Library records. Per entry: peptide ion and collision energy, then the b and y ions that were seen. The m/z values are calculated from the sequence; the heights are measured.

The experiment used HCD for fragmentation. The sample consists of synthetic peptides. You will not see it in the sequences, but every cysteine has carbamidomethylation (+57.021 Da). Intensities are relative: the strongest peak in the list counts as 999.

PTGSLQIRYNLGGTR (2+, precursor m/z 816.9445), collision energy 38
175.119:999 y1
780.400:629 y7
343.161:507 b4
199.108:445 b2
390.210:295 y4
584.304:284 b6
617.337:269 y6
256.129:230 b3
503.294:213 y5
717.894:110 y13^2
1130.595:109 b10
768.418:102 y14^2
456.245:92 b5
697.388:89 b7
525.296:83 y9^2
589.325:79 y10^2
565.801:70 b10^2
276.167:68 y2

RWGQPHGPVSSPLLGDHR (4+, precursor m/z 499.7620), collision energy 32
312.178:999 y2
595.297:982 b11^2
484.226:855 y4
597.310:831 y5
508.265:437 b9^2
700.365:400 b13^2
175.119:219 y1
410.204:200 b7^2
710.394:178 y6
762.379:168 b6
528.268:165 b4
299.159:128 y5^2
643.823:117 b12^2
458.730:115 b8^2
686.360:102 y13^2
491.259:101 y9^2
807.447:98 y7
404.227:90 y7^2
427.205:80 y3
242.617:69 y4^2
368.190:62 b10^3

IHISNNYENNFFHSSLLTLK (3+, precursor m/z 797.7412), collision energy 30
251.150:999 b2
1014.495:266 y17^2
364.234:250 b3
1071.037:228 y18^2
898.536:185 y8
147.113:170 y1
761.477:154 y7
1045.604:139 y9
361.245:135 y3
260.197:113 y2
449.771:92 y8^2
959.448:86 b16^2
970.979:76 y16^2
971.458:76 b8
913.957:69 y15^2
1192.672:66 y10
679.352:66 b6
474.329:65 y4
523.306:62 y9^2
902.906:51 b15^2
1420.758:34 y12
674.445:34 y6
856.936:26 y14^2
842.416:25 b7
451.266:23 b4
381.242:19 y7^2

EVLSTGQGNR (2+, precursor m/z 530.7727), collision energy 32
719.343:999 y7
832.427:710 y8
531.263:526 y5
632.311:495 y6
229.118:438 b2
346.183:138 y3
474.242:68 y4
175.119:42 y1
416.717:38 y8^2
342.202:38 b3
316.659:37 y6^2
360.175:16 y7^2
289.162:13 y2
429.234:11 b4
931.496:7 y9
530.282:3 b5

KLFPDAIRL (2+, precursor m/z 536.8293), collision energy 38
684.404:999 y6
472.324:697 y4
831.472:677 y7
944.556:275 y8
342.706:241 y6^2
587.351:207 y5
389.255:125 b3
242.186:106 b2
288.203:54 y2
401.287:37 y3
416.240:26 y7^2
672.372:12 b6
132.102:9 y1
785.456:6 b7
601.334:5 b5
471.282:4 b8^2

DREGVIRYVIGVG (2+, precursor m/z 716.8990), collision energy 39
659.385:999 y12^2
413.730:198 b7^2
557.268:167 b5
1161.663:163 y11
1032.620:141 y10
629.849:133 b11^2
272.135:132 b2
175.108:116 y2
544.796:97 b9^2
670.352:75 b6
495.262:69 b8^2
876.530:68 y8
232.129:59 y3
401.178:54 b3
679.383:50 b12^2
601.338:49 b10^2
763.446:45 y7
345.213:35 y4
975.599:26 y9
458.199:22 b4
1258.690:11 b11
335.680:11 b6^2
581.335:9 y11^2
607.345:8 y6

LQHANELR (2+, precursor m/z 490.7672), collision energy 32
370.196:999 y6^2
739.385:911 y6
602.326:580 y5
175.119:226 y1
531.289:210 y4
242.150:143 b2
379.209:129 b3
288.203:77 y2
434.225:65 y7^2

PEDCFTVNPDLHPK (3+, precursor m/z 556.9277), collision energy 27
706.388:999 y6
353.698:522 y6^2
820.431:439 y7
750.276:394 b6
649.229:239 b5
410.719:180 y7^2
502.160:172 b4
494.309:142 y4
849.345:133 b7
244.166:127 y2
609.336:99 y5
342.130:87 b3
919.500:77 y8
381.224:51 y3
963.388:45 b8
227.103:40 b2
713.309:21 b12^2
460.253:21 y8^2
786.362:21 y13^2
147.113:18 y1
1020.547:14 y9
721.840:11 y12^2
510.777:5 y9^2
1175.467:4 b10
247.658:3 y4^2

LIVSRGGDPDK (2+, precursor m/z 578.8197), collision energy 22
359.193:999 y3
798.447:991 b8
147.113:89 y1
1010.527:87 b10
930.464:66 y9
465.736:59 y9^2
227.175:57 b2
831.396:27 y8
522.278:17 y10^2
262.140:14 y2
588.262:13 y6
569.377:11 b5
744.363:10 y7
326.244:9 b3
416.201:8 y8^2

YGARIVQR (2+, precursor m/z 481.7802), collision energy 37
175.119:999 y1
515.330:567 y4
660.383:456 b6
788.441:399 b7
221.092:389 b2
402.246:369 y3
448.230:243 b4
561.314:198 b5
303.178:165 y2
400.248:134 y7^2
292.129:93 b3
371.738:69 y6^2
336.219:27 y5^2
330.695:23 b6^2
394.724:23 b7^2

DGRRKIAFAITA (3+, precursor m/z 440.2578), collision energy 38
508.293:999 b9^2
191.103:501 y2
472.775:301 b8^2
564.835:226 b10^2
399.241:76 b7^2
1015.580:38 b9
615.359:28 b11^2
307.180:19 b5^2
363.722:17 b6^2
329.157:17 b3
797.474:11 b7

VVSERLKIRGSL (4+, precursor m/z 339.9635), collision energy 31
579.851:999 y10^2
536.335:135 y9^2
545.341:93 y5
471.814:69 y8^2
386.903:52 y10^3
432.257:48 y4
673.436:36 y6
786.520:28 y7
132.102:24 y1
463.295:14 b8^2
419.926:12 y11^3
199.144:12 b2
406.753:7 b7^2
925.583:6 b8
415.219:6 b4

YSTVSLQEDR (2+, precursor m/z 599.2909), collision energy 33
747.363:999 y6
947.479:334 y8
846.432:297 y7
547.247:226 y4
1034.511:206 y9
660.331:206 y5
175.119:153 y1
251.103:126 b2
290.146:84 y2
419.188:82 y3
352.150:36 b3
423.719:9 y7^2
451.219:6 b4
330.669:6 y5^2
374.185:5 y6^2
538.251:4 b5
474.243:4 y8^2